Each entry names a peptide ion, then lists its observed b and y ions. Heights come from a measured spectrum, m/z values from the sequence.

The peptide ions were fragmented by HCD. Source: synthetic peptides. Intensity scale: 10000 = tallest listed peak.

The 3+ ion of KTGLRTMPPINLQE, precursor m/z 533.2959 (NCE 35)
mass_to_charge:148.060; height:3884; ion:y1
mass_to_charge:230.150; height:203; ion:b2
mass_to_charge:276.119; height:992; ion:y2
mass_to_charge:389.203; height:168; ion:y3
mass_to_charge:394.726; height:2800; ion:b7^2
mass_to_charge:443.252; height:5288; ion:b8^2
mass_to_charge:491.779; height:5439; ion:b9^2
mass_to_charge:548.321; height:5015; ion:b10^2
mass_to_charge:556.357; height:97; ion:b5
mass_to_charge:605.342; height:10000; ion:b11^2
mass_to_charge:656.358; height:82; ion:y11^2
mass_to_charge:661.884; height:1599; ion:b12^2
mass_to_charge:725.914; height:212; ion:b13^2
mass_to_charge:788.445; height:1307; ion:b7
mass_to_charge:810.436; height:71; ion:y7
mass_to_charge:885.497; height:349; ion:b8
mass_to_charge:982.550; height:97; ion:b9
mass_to_charge:1095.634; height:635; ion:b10
mass_to_charge:1209.677; height:538; ion:b11

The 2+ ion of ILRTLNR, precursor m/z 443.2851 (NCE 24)
mass_to_charge:175.119; height:10000; ion:y1
mass_to_charge:227.175; height:2546; ion:b2
mass_to_charge:289.162; height:621; ion:y2
mass_to_charge:330.201; height:1707; ion:y5^2
mass_to_charge:383.277; height:2433; ion:b3
mass_to_charge:386.743; height:1953; ion:y6^2
mass_to_charge:402.246; height:1175; ion:y3
mass_to_charge:484.324; height:592; ion:b4
mass_to_charge:503.294; height:4702; ion:y4
mass_to_charge:597.408; height:2220; ion:b5
mass_to_charge:711.451; height:10000; ion:b6

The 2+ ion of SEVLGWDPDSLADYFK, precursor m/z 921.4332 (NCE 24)
mass_to_charge:147.113; height:435; ion:y1
mass_to_charge:217.082; height:3770; ion:b2
mass_to_charge:294.181; height:793; ion:y2
mass_to_charge:316.150; height:9561; ion:b3
mass_to_charge:429.234; height:2328; ion:b4
mass_to_charge:457.245; height:702; ion:y3
mass_to_charge:486.256; height:1823; ion:b5
mass_to_charge:528.256; height:190; ion:y9^2
mass_to_charge:572.271; height:685; ion:y4
mass_to_charge:585.769; height:196; ion:y10^2
mass_to_charge:643.309; height:1014; ion:y5
mass_to_charge:672.335; height:1887; ion:b6
mass_to_charge:678.809; height:271; ion:y11^2
mass_to_charge:707.320; height:219; ion:y12^2
mass_to_charge:756.393; height:346; ion:y6
mass_to_charge:763.862; height:3044; ion:y13^2
mass_to_charge:787.362; height:1559; ion:b7
mass_to_charge:813.396; height:1215; ion:y14^2
mass_to_charge:843.425; height:592; ion:y7
mass_to_charge:958.452; height:274; ion:y8
mass_to_charge:1055.504; height:10000; ion:y9
mass_to_charge:1086.474; height:148; ion:b10
mass_to_charge:1170.531; height:8477; ion:y10
mass_to_charge:1199.558; height:166; ion:b11
mass_to_charge:1270.595; height:161; ion:b12
mass_to_charge:1356.611; height:3696; ion:y11
mass_to_charge:1385.622; height:125; ion:b13
mass_to_charge:1413.632; height:9087; ion:y12
mass_to_charge:1526.716; height:1899; ion:y13
mass_to_charge:1548.685; height:212; ion:b14
mass_to_charge:1625.785; height:169; ion:y14
mass_to_charge:1695.754; height:74; ion:b15

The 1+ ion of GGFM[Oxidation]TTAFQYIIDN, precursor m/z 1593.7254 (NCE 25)
mass_to_charge:682.286; height:5249; ion:b7
mass_to_charge:829.355; height:4285; ion:b8
mass_to_charge:957.413; height:8877; ion:b9
mass_to_charge:1120.477; height:7085; ion:b10
mass_to_charge:1233.561; height:10000; ion:b11

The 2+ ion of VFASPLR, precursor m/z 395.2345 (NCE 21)
mass_to_charge:175.119; height:125; ion:y1
mass_to_charge:236.648; height:21; ion:y4^2
mass_to_charge:247.144; height:2761; ion:b2
mass_to_charge:272.166; height:13; ion:y5^2
mass_to_charge:288.203; height:13; ion:y2
mass_to_charge:318.181; height:424; ion:b3
mass_to_charge:345.700; height:511; ion:y6^2
mass_to_charge:385.256; height:688; ion:y3
mass_to_charge:405.213; height:81; ion:b4
mass_to_charge:472.288; height:1685; ion:y4
mass_to_charge:543.325; height:10000; ion:y5
mass_to_charge:690.393; height:2279; ion:y6

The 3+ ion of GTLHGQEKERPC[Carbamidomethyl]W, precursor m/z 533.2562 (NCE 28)
mass_to_charge:159.076; height:916; ion:b2
mass_to_charge:205.097; height:1033; ion:y1
mass_to_charge:365.128; height:153; ion:y2
mass_to_charge:409.219; height:835; ion:b4
mass_to_charge:426.222; height:230; ion:b8^2
mass_to_charge:438.213; height:480; ion:y6^2
mass_to_charge:462.181; height:628; ion:y3
mass_to_charge:466.241; height:356; ion:b5
mass_to_charge:568.794; height:637; ion:b10^2
mass_to_charge:594.299; height:706; ion:b6
mass_to_charge:595.275; height:5166; ion:y9^2
mass_to_charge:618.282; height:971; ion:y4
mass_to_charge:663.804; height:10000; ion:y10^2
mass_to_charge:697.336; height:851; ion:b12^2
mass_to_charge:720.346; height:4131; ion:y11^2
mass_to_charge:723.342; height:789; ion:b7
mass_to_charge:747.324; height:2229; ion:y5
mass_to_charge:875.419; height:696; ion:y6
mass_to_charge:1004.462; height:334; ion:y7
mass_to_charge:1189.542; height:351; ion:y9

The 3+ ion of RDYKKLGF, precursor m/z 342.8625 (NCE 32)
mass_to_charge:166.086; height:2471; ion:y1
mass_to_charge:223.108; height:847; ion:y2
mass_to_charge:272.135; height:10000; ion:b2
mass_to_charge:296.694; height:56; ion:y5^2
mass_to_charge:336.192; height:181; ion:y3
mass_to_charge:346.198; height:374; ion:b5^2
mass_to_charge:378.226; height:646; ion:y6^2
mass_to_charge:402.740; height:533; ion:b6^2
mass_to_charge:431.251; height:341; ion:b7^2
mass_to_charge:435.199; height:836; ion:b3
mass_to_charge:464.287; height:2026; ion:y4
mass_to_charge:563.294; height:1124; ion:b4
mass_to_charge:592.382; height:1772; ion:y5
mass_to_charge:691.389; height:469; ion:b5

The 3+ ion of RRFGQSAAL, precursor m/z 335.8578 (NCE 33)
mass_to_charge:132.102; height:7495; ion:y1
mass_to_charge:203.139; height:1225; ion:y2
mass_to_charge:259.153; height:1276; ion:b4^2
mass_to_charge:323.183; height:2094; ion:b5^2
mass_to_charge:366.699; height:10000; ion:b6^2
mass_to_charge:402.217; height:4617; ion:b7^2
mass_to_charge:517.299; height:980; ion:b4
mass_to_charge:732.390; height:719; ion:b6

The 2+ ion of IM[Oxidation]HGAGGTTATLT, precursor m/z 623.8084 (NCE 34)
mass_to_charge:120.066; height:3745; ion:y1
mass_to_charge:233.150; height:10000; ion:y2
mass_to_charge:261.127; height:2327; ion:b2
mass_to_charge:320.647; height:197; ion:b7^2
mass_to_charge:371.171; height:1349; ion:b8^2
mass_to_charge:398.186; height:3320; ion:b3
mass_to_charge:421.695; height:4407; ion:b9^2
mass_to_charge:455.207; height:2644; ion:b4
mass_to_charge:457.213; height:1625; ion:b10^2
mass_to_charge:493.749; height:404; ion:y11^2
mass_to_charge:507.737; height:2620; ion:b11^2
mass_to_charge:526.244; height:4543; ion:b5
mass_to_charge:583.266; height:2394; ion:b6
mass_to_charge:640.287; height:2668; ion:b7
mass_to_charge:741.335; height:4734; ion:b8
mass_to_charge:842.383; height:3230; ion:b9
mass_to_charge:849.431; height:2783; ion:y10
mass_to_charge:913.420; height:5166; ion:b10
mass_to_charge:1014.467; height:4397; ion:b11
mass_to_charge:1127.551; height:190; ion:b12

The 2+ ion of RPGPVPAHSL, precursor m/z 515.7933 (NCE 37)
mass_to_charge:110.071; height:8823; ion:imm(H)
mass_to_charge:132.102; height:400; ion:y1
mass_to_charge:219.134; height:706; ion:y2
mass_to_charge:254.156; height:368; ion:b5^2
mass_to_charge:254.161; height:368; ion:b2
mass_to_charge:302.682; height:409; ion:b6^2
mass_to_charge:311.183; height:148; ion:b3
mass_to_charge:356.193; height:780; ion:y3
mass_to_charge:406.730; height:986; ion:b8^2
mass_to_charge:408.235; height:126; ion:b4
mass_to_charge:450.246; height:1254; ion:b9^2
mass_to_charge:507.304; height:3015; ion:b5
mass_to_charge:524.283; height:369; ion:y5
mass_to_charge:604.357; height:392; ion:b6
mass_to_charge:675.394; height:10000; ion:b7
mass_to_charge:777.425; height:75; ion:y8
mass_to_charge:812.453; height:696; ion:b8
mass_to_charge:874.478; height:105; ion:y9